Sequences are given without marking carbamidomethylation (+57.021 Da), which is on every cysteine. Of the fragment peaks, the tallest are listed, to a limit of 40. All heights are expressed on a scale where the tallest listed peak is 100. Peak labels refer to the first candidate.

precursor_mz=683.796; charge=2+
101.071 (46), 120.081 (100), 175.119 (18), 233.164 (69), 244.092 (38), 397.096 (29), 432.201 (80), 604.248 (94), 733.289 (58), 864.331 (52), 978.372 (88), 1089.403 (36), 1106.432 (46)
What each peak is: y1 +R = 175.12; y3 +CP = 432.20; y5 +GD = 604.25; y6 +E = 733.29; y7 +M = 864.33; y8 +N = 978.37; y9 +Q = 1106.43; y9-NH3 = 1089.40; a2 = 233.16; immonium Q = 101.07; immonium F = 120.08
Rank 1: LFQNMEGDCPR, 99%
Formula: C56H87N17O19S2
Cleavages seen: 7 of 10

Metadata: Taxonomy: Bos taurus. Cells incubated 12 h in RPMI with 20% EV-depleted FCS; EV isolated from supernatant by ultracentrifugation, trypsin-digested; nanoLC-MS/MS on Q Exactive HF with Ultimate 3000; label-free quantification in Progenesis QI, Mascot search. The sample: strain: TBL20 (BL20 infected with Theileria annulata Hissar); material: extracellular vesicles from culture supernatant; treatment: Theileria annulata infection; time: 12 hours conditioning; medium: RPMI with 20% EV-depleted fetal calf serum; extract: ultracentrifugation EV pellet, tryptic digest. The sample was digested using trypsin.